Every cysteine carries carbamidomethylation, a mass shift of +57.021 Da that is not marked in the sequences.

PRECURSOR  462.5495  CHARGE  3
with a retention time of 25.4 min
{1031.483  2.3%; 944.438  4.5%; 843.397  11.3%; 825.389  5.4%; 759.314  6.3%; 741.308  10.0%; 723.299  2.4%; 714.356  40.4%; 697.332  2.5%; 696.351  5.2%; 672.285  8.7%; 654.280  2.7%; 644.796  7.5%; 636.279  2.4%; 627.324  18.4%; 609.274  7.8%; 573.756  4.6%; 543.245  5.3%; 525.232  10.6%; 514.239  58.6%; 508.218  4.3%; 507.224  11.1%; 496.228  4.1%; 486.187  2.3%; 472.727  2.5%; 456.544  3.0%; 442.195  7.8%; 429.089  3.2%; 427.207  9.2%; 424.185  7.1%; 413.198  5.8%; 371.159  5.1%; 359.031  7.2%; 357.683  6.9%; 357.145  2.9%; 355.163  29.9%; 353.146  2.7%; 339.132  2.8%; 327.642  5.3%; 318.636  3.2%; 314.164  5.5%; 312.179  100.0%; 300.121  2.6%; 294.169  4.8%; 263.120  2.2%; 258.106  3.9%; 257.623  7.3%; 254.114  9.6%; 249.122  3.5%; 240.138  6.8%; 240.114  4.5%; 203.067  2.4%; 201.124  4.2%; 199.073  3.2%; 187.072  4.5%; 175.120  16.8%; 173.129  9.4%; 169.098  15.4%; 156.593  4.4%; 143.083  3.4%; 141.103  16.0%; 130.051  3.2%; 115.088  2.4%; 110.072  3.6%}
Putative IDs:
1. PAADSTESLSDHR [99%]
Chemical formula: C55H88N18O24
Calculated monoisotopic mass: 1384.6219 Da
Precursor mass error: +3.4 ppm
Share of listed intensity explained: 85%
Bonds covered: 12 of 12
Protein: Alpha- and gamma-adaptin-binding protein p34 (AAGAB, Q6PD74)
Residues: 211-223
Organism: Homo sapiens
Observed mass: 1384.627 Da
Order not shown by the fragments: none
What each peak is: y1+ = 175.120; y2+ = 312.179; y2++ = 156.593; y3+ = 427.207; y4+ = 514.239; y4++ = 257.623; y5+ = 627.324; y5++ = 314.164; y6+ = 714.356; y6++ = 357.683; y7+ = 843.397; y8++ = 472.727; y9+ = 1031.483; y10++ = 573.756; y11++ = 609.274; y12++ = 644.796; b2+ = 169.098; b3+ = 240.138; b4+ = 355.163; b5+ = 442.195; b6+ = 543.245; b7+ = 672.285; b8+ = 759.314; y2-H2O+ = 294.169; y4-H2O+ = 496.228; y6-H2O+ = 696.351; y6-NH3+ = 697.332; y7-H2O+ = 825.389; y7-H2O++ = 413.198; y12-NH3++ = 636.279; b5-H2O+ = 424.185; b6-H2O+ = 525.232; b7-H2O+ = 654.280; b8-H2O+ = 741.308; a2+ = 141.103; precursor-H2O+++ = 456.544; int. AA-CO = 115.088; int. AA = 143.083; int. SL-CO = 173.129; int. AD = 187.072; int. SL = 201.124; int. DS = 203.067; H immonium = 110.072

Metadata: Sample organism: Homo sapiens. Fragmented by HCD.